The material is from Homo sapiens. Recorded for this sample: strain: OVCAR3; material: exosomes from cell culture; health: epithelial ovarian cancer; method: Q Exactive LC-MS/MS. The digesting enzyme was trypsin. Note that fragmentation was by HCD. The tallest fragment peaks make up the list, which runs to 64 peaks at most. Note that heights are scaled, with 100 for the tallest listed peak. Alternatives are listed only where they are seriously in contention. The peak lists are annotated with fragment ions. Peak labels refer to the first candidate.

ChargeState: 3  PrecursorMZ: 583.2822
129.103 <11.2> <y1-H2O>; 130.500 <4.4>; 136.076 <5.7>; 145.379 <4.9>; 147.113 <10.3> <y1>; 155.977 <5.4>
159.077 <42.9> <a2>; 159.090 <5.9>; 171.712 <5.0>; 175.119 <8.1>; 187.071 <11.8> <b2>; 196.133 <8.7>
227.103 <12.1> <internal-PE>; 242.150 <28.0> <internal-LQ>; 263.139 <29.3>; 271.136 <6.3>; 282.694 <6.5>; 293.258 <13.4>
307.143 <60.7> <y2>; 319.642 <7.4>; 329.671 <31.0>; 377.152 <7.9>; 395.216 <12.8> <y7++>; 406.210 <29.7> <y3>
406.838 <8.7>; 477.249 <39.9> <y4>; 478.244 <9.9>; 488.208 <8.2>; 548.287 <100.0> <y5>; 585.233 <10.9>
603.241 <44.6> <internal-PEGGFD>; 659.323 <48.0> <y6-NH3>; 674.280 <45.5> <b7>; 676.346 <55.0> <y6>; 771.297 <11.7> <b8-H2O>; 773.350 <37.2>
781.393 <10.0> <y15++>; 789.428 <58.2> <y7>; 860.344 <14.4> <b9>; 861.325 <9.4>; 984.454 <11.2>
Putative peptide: DAPEGGFDAVLQAAVC[Carbamidomethyl]K
Est. probability: 0.99
Theoretical neutral mass: 1746.8247 Da
Matched intensity: 73%
Protein's organism: Homo sapiens
Precursor neutral mass: 1746.825 Da